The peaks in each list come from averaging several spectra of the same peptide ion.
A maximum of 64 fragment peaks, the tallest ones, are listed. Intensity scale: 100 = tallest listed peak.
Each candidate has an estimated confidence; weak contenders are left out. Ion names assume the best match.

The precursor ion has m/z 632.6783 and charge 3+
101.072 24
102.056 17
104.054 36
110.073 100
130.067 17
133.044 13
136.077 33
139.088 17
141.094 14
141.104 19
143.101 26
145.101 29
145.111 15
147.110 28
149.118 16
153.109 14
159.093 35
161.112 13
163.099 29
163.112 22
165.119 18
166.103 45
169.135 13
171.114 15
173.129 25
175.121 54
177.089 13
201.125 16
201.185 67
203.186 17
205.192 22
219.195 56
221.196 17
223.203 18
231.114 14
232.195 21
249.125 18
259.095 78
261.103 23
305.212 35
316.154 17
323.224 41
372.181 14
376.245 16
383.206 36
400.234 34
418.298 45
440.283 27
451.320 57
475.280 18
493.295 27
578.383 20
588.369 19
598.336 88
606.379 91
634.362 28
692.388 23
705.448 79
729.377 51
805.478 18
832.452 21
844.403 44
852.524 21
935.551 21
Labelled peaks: 175.121 is y(1) +R, 400.234 is y(4) +PGA, 598.336 is y(6) +PT, 729.377 is y(7) +M, 844.403 is y(8) +D, 493.295 is b(2) +[iTRAQ8plex]-ST, 606.379 is b(3) +L, 705.448 is b(4) +V, 852.524 is b(5) +F, 383.206 is y(4)-NH3, 475.280 is b(2)-H2O, 588.369 is b(3)-H2O, 935.551 is b(6)-H2O, 578.383 is a(3), 316.154 is int TVD, 104.054 is M immonium, 305.212 is cleaved tag
Sequences that fit:
  [iTRAQ8plex]-STLVFTVDMPTPGAR - 0.99
Formula: C77[13C]7H138N21[15N]O25S | Intensity explained: 35% | Backbone bonds with an ion: 9 of 14 | Protein: L-lactate dehydrogenase (lldD, P33232)

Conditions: The sample analysed here came from Escherichia coli. The experiment used HCD for fragmentation.